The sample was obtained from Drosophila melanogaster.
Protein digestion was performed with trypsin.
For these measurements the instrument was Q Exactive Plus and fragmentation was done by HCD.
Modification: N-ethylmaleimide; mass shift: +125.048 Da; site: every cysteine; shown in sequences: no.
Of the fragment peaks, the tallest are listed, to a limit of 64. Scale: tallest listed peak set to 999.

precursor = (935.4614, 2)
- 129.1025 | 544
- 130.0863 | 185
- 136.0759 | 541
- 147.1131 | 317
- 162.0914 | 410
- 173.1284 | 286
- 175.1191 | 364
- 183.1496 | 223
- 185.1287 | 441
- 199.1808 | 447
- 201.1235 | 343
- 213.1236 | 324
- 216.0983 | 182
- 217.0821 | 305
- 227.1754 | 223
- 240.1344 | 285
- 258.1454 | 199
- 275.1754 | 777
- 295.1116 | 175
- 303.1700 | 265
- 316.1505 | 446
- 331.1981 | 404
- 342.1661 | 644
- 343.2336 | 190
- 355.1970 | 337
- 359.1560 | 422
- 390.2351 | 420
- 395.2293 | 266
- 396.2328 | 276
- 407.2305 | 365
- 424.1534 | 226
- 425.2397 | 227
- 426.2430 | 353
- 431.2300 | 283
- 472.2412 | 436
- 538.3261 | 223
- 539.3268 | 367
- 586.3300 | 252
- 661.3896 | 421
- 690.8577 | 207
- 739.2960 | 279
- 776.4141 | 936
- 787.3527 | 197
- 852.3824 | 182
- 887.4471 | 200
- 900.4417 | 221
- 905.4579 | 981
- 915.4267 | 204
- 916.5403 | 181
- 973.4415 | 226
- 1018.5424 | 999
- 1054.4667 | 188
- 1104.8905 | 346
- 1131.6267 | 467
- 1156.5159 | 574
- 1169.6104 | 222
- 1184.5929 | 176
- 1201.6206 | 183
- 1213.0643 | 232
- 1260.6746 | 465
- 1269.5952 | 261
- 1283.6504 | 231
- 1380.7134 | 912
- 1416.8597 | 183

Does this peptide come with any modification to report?
Yes, it is modified: oxidation on M5 and deamidation on N10.

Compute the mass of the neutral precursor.
The calculation (m/z − 1.00728) × 2 returns 1868.908 Da.

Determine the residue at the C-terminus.
Lysine, K.

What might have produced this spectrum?
* TDVFM[+15.9949]ELLEN[+0.9840]GTIGSVK, probability 0.99

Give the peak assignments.
147.1131 -> y1 +K; 390.2351 -> y4 +GSV; 661.3896 -> y7 +GTI; 776.4141 -> y8 +N[+0.9840]; 905.4579 -> y9 +E; 1018.5424 -> y10 +L; 1131.6267 -> y11 +L; 1260.6746 -> y12 +E; 217.0821 -> b2 +TD; 316.1505 -> b3 +V; 739.2960 -> b6 +FM[+15.9949]E; 852.3824 -> b7 +L; 129.1025 -> y1-H2O; 130.0863 -> y1-NH3; 887.4471 -> y9-H2O; 240.1344 -> internal-IGS-H2O; 258.1454 -> internal-IGS; 424.1534 -> internal-FM[+15.9949]E

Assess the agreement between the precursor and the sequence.
Error +0.3 ppm vs. calculated m/z 935.4611.

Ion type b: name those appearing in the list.
b2, b3, b6 and b7.

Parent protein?
Serrate RNA effector molecule homolog (Ars2, Q9V9K7), residues 227 to 243.